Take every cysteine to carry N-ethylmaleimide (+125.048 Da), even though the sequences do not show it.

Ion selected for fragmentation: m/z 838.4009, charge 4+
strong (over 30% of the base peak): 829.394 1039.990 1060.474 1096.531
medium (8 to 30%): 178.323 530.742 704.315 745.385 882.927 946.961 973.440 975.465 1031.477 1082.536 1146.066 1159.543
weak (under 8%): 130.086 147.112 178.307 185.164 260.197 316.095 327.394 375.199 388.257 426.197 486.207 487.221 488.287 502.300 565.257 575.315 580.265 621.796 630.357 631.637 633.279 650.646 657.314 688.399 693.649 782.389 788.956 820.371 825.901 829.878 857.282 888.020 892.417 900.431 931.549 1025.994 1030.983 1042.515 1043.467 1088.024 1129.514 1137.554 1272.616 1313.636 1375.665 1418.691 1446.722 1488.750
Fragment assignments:
- y1-NH3, 130.086
- y1, 147.112
- y2, 260.197
- int. SC, 316.095
- y4, 388.257
- int. PVND, 426.197
- b4, 486.207
- y8^2+, 487.221
- y5, 502.300
- y9^2+, 530.742
- b10^2+, 565.257
- y10^2+, 580.265
- b11^2+, 621.796
- y6, 630.357
- b17^3+, 631.637
- b5, 633.279
- b18^3+, 650.646
- b12^2+, 657.314
- b19^3+, 693.649
- b6, 704.315
- y7, 745.385
- b14^2+, 782.389
- b15^2+, 825.901
- b16^2+, 882.927
- b8, 900.431
- b17^2+, 946.961
- y8, 973.440
- b18^2+, 975.465
- b19-H2O^2+, 1030.983
- b19-NH3^2+, 1031.477
- b19^2+, 1039.990
- y9, 1060.474
- b20-NH3^2+, 1088.024
- b20^2+, 1096.531
- b10, 1129.514
- b21-NH3^2+, 1137.554
- b21^2+, 1146.066
- y10, 1159.543
- y11, 1272.616
- b12, 1313.636
Candidates, best first:
1. NYAHFAPVNDLALHSNQGELVSCDQNGAIK	confident
Elemental formula: C145H220N42O48S | Monoisotopic mass: 3349.5786 Da | Intensity explained: 79% | Bonds covered: 22 of 29 | Observed mass: 3349.574 Da

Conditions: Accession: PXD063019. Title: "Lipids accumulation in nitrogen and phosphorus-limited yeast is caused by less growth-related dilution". The study's record names Yarrowia lipolytica and Rhodotorula toruloides. Proteolysis was carried out with trypsin. The peptide ions were fragmented by HCD.